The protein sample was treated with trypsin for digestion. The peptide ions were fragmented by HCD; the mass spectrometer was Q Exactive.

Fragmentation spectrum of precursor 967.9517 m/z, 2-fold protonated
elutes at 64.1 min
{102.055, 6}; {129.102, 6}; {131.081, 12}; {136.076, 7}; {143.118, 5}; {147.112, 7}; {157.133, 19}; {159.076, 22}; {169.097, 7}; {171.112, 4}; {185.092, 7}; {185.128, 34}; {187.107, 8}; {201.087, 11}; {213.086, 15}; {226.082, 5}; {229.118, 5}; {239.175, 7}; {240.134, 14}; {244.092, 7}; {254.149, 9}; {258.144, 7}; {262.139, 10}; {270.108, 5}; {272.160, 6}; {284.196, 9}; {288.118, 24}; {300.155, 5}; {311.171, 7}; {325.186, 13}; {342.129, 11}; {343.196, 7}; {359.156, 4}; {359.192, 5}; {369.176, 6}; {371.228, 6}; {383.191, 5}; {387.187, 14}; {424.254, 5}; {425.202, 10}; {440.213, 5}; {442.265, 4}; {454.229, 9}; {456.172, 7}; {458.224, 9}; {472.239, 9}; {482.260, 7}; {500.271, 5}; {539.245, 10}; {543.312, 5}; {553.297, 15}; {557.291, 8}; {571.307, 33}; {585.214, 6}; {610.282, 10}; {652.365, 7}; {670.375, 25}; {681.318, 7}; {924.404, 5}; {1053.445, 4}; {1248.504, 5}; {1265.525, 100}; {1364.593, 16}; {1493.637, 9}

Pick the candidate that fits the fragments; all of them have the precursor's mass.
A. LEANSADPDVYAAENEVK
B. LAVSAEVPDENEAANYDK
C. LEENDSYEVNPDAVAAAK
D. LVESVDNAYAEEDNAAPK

B
Number of matched b and y ions: 1 for A, 17 for B, 1 for C and 1 for D.

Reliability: 0.99
Peak assignments: 102.055 -> imm(E); 129.102 -> y(1)-H2O+; 131.081 -> int. SA-CO; 136.076 -> imm(Y); 143.118 -> int. AV-CO; 147.112 -> y(1)+; 157.133 -> a(2)+; 159.076 -> int. SA; 169.097 -> int. VS-H2O; 171.112 -> int. AV; 185.092 -> int. PD-CO; 185.128 -> b(2)+; 187.107 -> int. VS; 201.087 -> int. AE; 213.086 -> int. PD; 226.082 -> int. EN-H2O; 229.118 -> int. EV; 240.134 -> int. AVS-H2O; 244.092 -> int. EN; 258.144 -> int. AVS; 262.139 -> y(2)+; 270.108 -> int. SAE-H2O; 284.196 -> b(3)+; 288.118 -> int. SAE; 300.155 -> int. AEV; 342.129 -> int. PDE; 371.228 -> b(4)+; 387.187 -> int. VSAE; 424.254 -> b(5)-H2O+; 425.202 -> y(3)+; 442.265 -> b(5)+; 456.172 -> int. PDEN; 539.245 -> y(4)+; 543.312 -> a(6)+; 553.297 -> b(6)-H2O+; 571.307 -> b(6)+; 585.214 -> int. PDENE; 610.282 -> y(5)+; 652.365 -> b(7)-H2O+; 670.375 -> b(7)+; 681.318 -> y(6)+; 924.404 -> y(8)+; 1053.445 -> y(9)+; 1248.504 -> y(11)-NH3+; 1265.525 -> y(11)+; 1364.593 -> y(12)+; 1493.637 -> y(13)+